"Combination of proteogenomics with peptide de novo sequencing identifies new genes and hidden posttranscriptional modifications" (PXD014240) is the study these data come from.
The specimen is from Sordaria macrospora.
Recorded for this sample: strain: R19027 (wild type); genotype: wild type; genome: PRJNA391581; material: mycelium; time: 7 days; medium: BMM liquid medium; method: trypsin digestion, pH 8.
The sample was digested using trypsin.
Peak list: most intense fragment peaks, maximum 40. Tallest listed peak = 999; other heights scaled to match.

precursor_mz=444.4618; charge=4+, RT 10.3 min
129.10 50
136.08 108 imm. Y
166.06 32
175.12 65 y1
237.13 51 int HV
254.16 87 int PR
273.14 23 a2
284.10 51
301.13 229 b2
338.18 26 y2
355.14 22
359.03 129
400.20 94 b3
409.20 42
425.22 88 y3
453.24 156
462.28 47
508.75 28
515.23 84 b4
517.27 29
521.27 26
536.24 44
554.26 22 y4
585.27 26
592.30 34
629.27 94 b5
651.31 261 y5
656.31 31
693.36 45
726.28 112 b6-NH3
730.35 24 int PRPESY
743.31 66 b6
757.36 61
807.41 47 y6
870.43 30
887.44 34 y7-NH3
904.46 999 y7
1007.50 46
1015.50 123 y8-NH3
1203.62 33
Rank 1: YHVDNNQPRPESYR
Probability correct: 0.99
Other possibilities: none
Modifications: none
Chemical formula: C76H111N25O25
Calculated monoisotopic mass: 1773.8183 Da
Share of listed intensity explained: 73%
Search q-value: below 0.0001
Source protein: Trehalase (SMACR_00220, A0A8S9A3Y8)
Protein positions: 283-296
Precursor neutral mass: 1773.818 Da
Further peaks fit a co-eluting peptide: KPVHLTAAM(+15.99)GYK (3+, m/z 444.58): b4 462.28, y7 757.36, y9 1007.50, y11 1203.62